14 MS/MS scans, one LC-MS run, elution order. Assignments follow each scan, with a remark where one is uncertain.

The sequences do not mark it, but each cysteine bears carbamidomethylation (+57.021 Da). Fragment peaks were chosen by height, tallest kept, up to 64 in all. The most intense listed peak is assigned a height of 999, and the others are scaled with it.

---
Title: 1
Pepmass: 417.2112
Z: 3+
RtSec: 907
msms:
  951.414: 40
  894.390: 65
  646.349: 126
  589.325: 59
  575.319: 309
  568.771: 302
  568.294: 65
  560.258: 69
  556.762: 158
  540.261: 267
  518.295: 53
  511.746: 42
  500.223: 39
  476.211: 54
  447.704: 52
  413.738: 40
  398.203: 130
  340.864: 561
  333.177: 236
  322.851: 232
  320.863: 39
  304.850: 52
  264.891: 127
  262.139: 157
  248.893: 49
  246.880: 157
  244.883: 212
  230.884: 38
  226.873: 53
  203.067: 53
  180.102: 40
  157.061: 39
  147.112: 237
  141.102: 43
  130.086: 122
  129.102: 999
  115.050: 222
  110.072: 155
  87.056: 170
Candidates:
1. IKDSCAK(gg)ADK	0.85
2. IK(gg)DSCAKADK	0.10
The doubt is over which residue is modified.
PTMs: a diglycine remnant of ubiquitin on K7
Calculated mass: 1248.6132 Da
Protein match: Sorting nexin-5 (Snx5, Q9D8U8)
Assigned peaks, taking the likeliest candidate:
| m/z | ion |
|---|---|
| 129.102 | y1-H2O |
| 130.086 | y1-NH3 |
| 147.112 | y1 |
| 262.139 | y2 |
| 333.177 | y3 |
| 560.258 | y9-NH3++ |
| 568.771 | y9++ |
| 575.319 | y4 |
| 646.349 | y5 |

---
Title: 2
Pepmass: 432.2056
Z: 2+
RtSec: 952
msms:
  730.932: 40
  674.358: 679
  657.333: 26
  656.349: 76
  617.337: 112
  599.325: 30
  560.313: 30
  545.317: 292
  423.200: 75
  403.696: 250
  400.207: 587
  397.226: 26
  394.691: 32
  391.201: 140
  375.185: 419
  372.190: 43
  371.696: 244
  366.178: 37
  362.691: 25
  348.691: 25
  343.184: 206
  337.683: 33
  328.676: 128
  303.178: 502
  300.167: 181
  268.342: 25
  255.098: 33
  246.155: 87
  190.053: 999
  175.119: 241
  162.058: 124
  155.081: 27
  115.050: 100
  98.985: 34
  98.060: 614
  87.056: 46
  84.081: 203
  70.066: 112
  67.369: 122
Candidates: not identified

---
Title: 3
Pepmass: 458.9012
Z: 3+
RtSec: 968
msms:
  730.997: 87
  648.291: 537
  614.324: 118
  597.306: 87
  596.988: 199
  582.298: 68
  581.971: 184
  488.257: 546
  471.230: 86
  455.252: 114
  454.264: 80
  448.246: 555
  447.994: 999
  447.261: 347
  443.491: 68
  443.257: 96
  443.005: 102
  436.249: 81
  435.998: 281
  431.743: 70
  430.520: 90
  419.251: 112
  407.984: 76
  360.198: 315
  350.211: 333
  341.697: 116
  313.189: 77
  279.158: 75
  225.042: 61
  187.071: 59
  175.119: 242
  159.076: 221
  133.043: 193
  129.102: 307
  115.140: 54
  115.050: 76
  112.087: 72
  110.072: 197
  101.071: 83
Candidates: none found

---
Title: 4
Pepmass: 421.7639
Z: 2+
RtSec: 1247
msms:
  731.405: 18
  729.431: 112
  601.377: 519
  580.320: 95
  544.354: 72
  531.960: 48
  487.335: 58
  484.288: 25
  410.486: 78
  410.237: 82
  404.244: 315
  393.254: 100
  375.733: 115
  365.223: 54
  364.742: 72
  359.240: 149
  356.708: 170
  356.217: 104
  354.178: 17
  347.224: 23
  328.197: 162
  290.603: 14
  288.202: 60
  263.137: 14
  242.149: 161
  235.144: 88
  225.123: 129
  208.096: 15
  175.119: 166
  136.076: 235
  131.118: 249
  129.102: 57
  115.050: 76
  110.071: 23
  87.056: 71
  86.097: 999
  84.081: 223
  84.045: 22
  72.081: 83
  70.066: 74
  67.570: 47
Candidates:
1. LGAAK(gg)LR	0.25
2. something else	0.75
Assigned peaks:
| m/z | ion |
|---|---|
| 86.097 | L/I immonium |
| 175.119 | y1 |
| 242.149 | b3 |
| 288.202 | y2 |
| 328.197 | y5-NH3++ |
| 356.708 | y6-NH3++ |
| 365.223 | y6++ |
| 601.377 | y4 |
| 729.431 | y6 |

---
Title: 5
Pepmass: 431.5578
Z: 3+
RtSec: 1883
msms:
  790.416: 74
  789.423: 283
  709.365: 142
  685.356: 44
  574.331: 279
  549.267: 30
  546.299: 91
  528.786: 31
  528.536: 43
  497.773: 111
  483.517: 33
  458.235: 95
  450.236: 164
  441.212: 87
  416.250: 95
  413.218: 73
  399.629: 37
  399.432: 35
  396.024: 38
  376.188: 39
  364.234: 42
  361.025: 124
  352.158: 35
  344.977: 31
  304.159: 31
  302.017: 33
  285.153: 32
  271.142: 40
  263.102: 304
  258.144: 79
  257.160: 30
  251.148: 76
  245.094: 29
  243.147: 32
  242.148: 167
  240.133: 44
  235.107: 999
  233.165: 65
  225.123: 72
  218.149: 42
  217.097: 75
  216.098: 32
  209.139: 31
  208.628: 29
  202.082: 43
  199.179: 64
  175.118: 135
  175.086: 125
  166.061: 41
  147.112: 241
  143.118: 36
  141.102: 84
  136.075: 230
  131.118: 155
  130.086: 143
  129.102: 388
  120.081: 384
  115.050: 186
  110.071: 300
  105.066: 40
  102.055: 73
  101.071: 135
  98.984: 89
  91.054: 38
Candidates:
1. DFLQSQGK(gg)QK	0.85
2. something else	0.15
PTMs: a diglycine remnant of ubiquitin on K8
Calculated mass: 1291.6521 Da
Protein match: Aminopeptidase B (Rnpep, Q8VCT3)
Assigned peaks:
| m/z | ion |
|---|---|
| 101.071 | Q immonium |
| 120.081 | F immonium |
| 129.102 | y1-H2O |
| 130.086 | y1-NH3 |
| 147.112 | y1 |
| 216.098 | int QS |
| 235.107 | a2 |
| 242.148 | int LQ |
| 245.094 | b2-H2O |
| 257.160 | y2-H2O |
| 258.144 | y2-NH3 |
| 263.102 | b2 |
| 376.188 | b3 |
| 450.236 | y7-H2O++ |
| 574.331 | y4 |
| 685.356 | y5-NH3 |
| 789.423 | y6 |

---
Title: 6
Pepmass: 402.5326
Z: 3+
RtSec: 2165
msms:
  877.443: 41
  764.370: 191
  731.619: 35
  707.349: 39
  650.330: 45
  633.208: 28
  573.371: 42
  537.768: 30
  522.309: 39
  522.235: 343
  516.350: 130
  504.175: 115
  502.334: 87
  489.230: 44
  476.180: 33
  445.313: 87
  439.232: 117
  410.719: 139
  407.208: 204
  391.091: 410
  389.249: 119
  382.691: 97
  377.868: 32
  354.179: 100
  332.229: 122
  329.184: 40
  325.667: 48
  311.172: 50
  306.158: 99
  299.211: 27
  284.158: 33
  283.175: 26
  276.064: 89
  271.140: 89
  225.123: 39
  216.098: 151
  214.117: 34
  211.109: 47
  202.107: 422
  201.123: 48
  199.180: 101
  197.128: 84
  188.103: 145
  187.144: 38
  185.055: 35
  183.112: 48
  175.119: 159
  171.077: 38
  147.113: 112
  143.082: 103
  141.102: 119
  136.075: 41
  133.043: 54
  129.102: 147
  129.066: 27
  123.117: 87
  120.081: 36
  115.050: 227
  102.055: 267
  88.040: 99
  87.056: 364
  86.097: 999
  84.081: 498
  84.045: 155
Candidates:
1. CDDLEALK(gg)K	0.95
PTMs: a diglycine remnant of ubiquitin on K8
Calculated mass: 1204.5758 Da
Protein match: Integrin beta-1 (Itgb1, P09055)
Assigned peaks:
| m/z | ion |
|---|---|
| 84.045 | E-H2O immonium |
| 84.081 | K-NH3 immonium |
| 86.097 | L/I immonium |
| 88.040 | D immonium |
| 102.055 | E immonium |
| 129.102 | y1-H2O |
| 133.043 | a1 |
| 147.113 | y1 |
| 276.064 | b2 |
| 389.249 | y2 |
| 391.091 | b3 |
| 476.180 | a4 |
| 502.334 | y3 |
| 504.175 | b4 |
| 573.371 | y4 |

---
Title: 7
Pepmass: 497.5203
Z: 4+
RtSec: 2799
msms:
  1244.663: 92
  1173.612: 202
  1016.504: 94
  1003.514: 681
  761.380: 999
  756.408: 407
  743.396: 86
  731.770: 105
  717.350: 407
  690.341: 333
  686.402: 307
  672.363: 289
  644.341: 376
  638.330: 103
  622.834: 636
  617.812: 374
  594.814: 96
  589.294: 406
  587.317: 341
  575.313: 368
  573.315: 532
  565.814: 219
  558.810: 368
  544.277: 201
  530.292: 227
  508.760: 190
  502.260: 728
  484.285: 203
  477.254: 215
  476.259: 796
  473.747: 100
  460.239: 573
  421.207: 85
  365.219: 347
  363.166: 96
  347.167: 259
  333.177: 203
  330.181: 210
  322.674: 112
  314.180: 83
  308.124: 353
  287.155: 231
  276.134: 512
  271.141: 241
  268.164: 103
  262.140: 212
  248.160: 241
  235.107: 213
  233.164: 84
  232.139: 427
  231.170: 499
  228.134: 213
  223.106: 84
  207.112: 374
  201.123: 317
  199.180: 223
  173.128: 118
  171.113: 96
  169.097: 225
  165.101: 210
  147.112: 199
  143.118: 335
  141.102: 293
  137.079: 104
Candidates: none found

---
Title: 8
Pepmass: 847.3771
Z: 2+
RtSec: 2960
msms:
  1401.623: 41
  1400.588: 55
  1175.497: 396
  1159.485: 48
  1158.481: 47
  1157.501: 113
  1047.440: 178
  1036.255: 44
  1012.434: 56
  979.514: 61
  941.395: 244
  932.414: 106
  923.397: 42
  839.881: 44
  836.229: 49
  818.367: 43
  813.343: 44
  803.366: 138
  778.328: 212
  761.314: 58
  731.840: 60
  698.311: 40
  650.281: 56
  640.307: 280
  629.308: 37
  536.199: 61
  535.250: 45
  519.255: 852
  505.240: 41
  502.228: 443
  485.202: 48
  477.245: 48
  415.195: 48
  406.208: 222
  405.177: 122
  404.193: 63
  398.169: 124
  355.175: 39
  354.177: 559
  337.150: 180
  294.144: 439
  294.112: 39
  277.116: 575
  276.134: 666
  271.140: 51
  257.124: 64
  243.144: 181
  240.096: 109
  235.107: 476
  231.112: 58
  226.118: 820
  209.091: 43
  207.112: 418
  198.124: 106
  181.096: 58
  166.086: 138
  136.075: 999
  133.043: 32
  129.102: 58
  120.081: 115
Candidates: no reliable match

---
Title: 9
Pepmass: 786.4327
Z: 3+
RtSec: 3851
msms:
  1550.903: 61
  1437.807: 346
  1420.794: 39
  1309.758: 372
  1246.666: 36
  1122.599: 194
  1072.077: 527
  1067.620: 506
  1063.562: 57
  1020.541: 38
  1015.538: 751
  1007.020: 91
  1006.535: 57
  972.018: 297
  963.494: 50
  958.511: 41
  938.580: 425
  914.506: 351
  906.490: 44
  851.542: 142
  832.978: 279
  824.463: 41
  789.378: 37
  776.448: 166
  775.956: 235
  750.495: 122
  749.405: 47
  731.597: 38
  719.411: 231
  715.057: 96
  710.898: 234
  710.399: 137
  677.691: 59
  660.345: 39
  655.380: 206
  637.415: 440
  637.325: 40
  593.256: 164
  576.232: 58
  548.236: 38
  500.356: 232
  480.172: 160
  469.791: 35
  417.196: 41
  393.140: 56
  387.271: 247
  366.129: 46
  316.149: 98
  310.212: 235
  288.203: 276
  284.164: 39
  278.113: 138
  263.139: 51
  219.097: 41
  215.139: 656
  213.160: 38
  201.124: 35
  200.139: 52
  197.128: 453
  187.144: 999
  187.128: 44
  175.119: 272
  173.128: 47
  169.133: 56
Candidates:
1. LTLGPSHDVQCLLRAASLHLR	0.50
2. LTGLPSHDVQCLLRAASLHLR	0.15
3. something else	0.35
These differ by one swap of neighbours.
Assigned peaks, taking the likeliest candidate:
| m/z | ion |
|---|---|
| 173.128 | int SL-CO |
| 175.119 | y1 |
| 187.144 | a2 |
| 197.128 | b2-H2O |
| 201.124 | int SL |
| 215.139 | b2 |
| 288.203 | y2 |
| 310.212 | b3-H2O |
| 655.380 | y11++ |
| 710.399 | y12-H2O++ |
| 710.898 | y12-NH3++ |
| 715.057 | y19+++ |
| 719.411 | y12++ |
| 958.511 | b18-NH3++ |
| 1006.535 | y18-H2O++ |
| 1007.020 | y18-NH3++ |
| 1015.538 | y18++ |
| 1063.562 | y19-NH3++ |
| 1072.077 | y19++ |
| 1122.599 | y20++ |
| 1309.758 | y11 |
| 1420.794 | y12-NH3 |
| 1437.807 | y12 |

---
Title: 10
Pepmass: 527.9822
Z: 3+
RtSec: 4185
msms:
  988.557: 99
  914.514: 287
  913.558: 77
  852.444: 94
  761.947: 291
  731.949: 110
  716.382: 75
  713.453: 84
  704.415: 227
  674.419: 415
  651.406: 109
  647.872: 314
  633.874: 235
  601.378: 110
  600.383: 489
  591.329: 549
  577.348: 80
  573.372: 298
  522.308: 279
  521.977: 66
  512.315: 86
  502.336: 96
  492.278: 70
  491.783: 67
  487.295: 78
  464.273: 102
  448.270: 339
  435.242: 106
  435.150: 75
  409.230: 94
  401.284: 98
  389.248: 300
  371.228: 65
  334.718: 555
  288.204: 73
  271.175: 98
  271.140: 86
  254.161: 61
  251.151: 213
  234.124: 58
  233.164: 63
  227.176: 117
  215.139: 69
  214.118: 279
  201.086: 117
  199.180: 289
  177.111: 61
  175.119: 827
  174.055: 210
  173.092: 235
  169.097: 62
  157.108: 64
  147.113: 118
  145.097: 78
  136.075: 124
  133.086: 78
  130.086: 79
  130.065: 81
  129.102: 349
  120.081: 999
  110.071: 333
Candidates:
1. AEEIIIAK(gg)IAQLR	0.55
2. something else	0.45
Assigned peaks:
| m/z | ion |
|---|---|
| 157.108 | y1-H2O |
| 173.092 | a2 |
| 175.119 | y1 |
| 201.086 | b2 |
| 271.175 | y2-NH3 |
| 288.204 | y2 |
| 487.295 | y4 |
| 491.783 | b8++ |
| 521.977 | precursor-H2O+++ |
| 522.308 | precursor-NH3+++ |
| 600.383 | y5 |
| 647.872 | b11++ |
| 704.415 | b12++ |
| 913.558 | y7 |

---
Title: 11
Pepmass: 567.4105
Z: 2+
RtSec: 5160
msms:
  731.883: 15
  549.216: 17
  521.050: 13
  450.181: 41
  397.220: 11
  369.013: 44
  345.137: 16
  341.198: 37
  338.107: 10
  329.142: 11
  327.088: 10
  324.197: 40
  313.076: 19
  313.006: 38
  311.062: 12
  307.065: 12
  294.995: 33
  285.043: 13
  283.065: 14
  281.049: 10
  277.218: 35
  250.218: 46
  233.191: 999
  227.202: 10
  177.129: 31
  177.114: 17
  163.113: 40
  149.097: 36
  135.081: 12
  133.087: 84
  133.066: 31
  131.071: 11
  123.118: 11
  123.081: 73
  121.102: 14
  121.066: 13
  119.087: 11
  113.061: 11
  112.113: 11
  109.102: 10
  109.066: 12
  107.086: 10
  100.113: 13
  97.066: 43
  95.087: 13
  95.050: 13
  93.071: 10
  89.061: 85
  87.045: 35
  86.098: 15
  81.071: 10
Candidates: unassigned

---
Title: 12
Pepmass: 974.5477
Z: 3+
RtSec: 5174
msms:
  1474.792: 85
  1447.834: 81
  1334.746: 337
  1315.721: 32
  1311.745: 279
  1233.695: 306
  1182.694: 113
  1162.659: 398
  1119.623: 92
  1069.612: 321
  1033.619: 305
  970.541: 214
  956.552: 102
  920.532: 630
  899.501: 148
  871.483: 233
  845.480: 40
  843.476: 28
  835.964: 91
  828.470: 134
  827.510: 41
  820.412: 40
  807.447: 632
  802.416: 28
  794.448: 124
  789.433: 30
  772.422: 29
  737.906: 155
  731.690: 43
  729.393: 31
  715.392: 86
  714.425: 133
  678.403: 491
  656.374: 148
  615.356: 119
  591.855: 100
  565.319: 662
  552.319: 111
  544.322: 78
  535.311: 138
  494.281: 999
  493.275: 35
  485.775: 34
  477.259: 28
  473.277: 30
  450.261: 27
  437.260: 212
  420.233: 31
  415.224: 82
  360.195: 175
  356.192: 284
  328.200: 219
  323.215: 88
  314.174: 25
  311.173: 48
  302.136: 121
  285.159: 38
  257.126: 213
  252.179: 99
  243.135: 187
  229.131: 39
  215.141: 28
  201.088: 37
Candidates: no peptide assigned

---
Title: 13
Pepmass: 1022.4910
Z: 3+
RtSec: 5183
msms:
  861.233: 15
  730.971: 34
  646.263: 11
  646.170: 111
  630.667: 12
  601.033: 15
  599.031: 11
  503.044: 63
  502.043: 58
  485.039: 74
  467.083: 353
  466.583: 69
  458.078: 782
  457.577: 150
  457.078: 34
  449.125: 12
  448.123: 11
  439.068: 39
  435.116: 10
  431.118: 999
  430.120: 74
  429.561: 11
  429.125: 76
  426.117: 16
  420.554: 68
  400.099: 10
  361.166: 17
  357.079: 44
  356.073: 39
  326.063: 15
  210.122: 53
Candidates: not identified

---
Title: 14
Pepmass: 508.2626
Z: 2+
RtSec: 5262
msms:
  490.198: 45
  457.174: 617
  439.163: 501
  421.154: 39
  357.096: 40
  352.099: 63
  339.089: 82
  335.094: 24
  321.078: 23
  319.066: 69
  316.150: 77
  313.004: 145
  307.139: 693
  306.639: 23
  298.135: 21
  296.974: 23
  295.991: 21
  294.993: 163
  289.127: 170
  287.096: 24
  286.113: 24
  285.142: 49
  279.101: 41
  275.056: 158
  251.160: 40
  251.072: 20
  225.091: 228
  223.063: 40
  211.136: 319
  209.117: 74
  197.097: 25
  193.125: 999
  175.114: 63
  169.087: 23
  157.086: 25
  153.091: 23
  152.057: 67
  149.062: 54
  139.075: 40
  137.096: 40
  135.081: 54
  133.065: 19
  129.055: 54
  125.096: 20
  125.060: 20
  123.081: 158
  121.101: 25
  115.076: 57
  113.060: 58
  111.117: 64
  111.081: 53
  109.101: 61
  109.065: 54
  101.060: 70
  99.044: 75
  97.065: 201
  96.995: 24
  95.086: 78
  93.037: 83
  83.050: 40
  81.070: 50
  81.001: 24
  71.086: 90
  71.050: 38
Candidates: no peptide assigned

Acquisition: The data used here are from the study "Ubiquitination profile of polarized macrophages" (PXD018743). Organism of origin: Mus musculus. Sample conditions: material: macrophages; treatment: vehicle (PBS); extract: K-ε-GG ubiquitin remnant peptide enrichment. The protease here was trypsin. Peptides were fragmented with HCD and the spectra were recorded on Q Exactive.